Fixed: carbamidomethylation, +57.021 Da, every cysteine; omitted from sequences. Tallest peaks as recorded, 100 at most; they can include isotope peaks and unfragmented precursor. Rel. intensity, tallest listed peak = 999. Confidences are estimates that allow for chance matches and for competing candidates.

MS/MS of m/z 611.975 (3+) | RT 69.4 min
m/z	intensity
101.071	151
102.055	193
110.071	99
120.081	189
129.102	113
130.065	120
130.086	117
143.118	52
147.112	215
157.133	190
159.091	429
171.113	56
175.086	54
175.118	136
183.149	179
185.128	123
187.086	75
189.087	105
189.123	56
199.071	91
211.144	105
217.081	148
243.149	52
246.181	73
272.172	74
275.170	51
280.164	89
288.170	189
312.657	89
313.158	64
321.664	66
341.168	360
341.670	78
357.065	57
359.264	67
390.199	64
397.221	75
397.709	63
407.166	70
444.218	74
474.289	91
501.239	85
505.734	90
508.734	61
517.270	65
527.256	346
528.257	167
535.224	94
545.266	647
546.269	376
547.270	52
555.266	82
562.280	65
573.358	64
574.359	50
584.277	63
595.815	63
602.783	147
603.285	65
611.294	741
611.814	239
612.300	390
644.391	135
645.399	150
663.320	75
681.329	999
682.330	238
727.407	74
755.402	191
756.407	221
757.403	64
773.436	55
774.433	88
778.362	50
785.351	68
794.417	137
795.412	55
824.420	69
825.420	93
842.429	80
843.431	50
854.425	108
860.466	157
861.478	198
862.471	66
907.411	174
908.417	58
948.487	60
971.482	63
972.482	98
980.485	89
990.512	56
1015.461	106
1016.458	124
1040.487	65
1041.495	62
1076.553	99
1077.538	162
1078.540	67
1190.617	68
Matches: {"LAQSDEPLWIPGHDGAK": "99%"}
Elemental formula: C82H124N22O26 | Intensity explained: 38% | Bonds covered: 10 of 16 | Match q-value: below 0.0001 | Measured neutral mass: 1832.903 Da | Order not fixed by the main ion series: L1-A2, Q3-E6, P7-L8, G15-A16
Fragment annotation: y1 +K = 147.112, y3 +GA = 275.170, y4 +D = 390.199, y5 +H = 527.256, y6 +G = 584.277, y7 +P = 681.329, y7²⁺ = 341.168, y8 +I = 794.417, y8²⁺ = 397.709, y9 +W = 980.485, y11 +PL = 1190.617, y11²⁺ = 595.815, b2 +LA = 185.128, b8 = 854.425, b9 +W = 1040.487, y1-H2O = 129.102, y1-NH3 = 130.086, y4-NH3²⁺ = 187.086, y7-H2O = 663.320, y10-NH3 = 1076.553, a2 = 157.133, internal PLW = 397.221, internal PGHD = 407.166, internal PGHDGA = 535.224, imm(Q) = 101.071, imm(E) = 102.055, imm(H) = 110.071, imm(W) = 159.091, y7²⁺ 13C = 341.670, y5 13C = 528.257, y7 13C = 682.330, b9 13C = 1041.495
Likely also present: RESATPLSESEAVDLVK (3+), giving y2 = 246.181, y3 = 359.264, b4 = 444.218, y4 = 474.289, b5 = 545.266, y5 = 573.358, y6 = 644.391, b7 = 755.402, y7 = 773.436, b8 = 842.429, y8 = 860.466, b9 = 971.482

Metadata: Organism of origin: Marchantia polymorpha. The sample: run type: fraction series; material: thallus with rhizoids; pooled conditions: Tak-1, Tak-2, Mpfer-1, Mpmri-1; extract: strong cation exchange fractionation; fraction: SCX fraction 8. The protease used was trypsin. Mass spectrometer Q Exactive Plus, fragmentation HCD.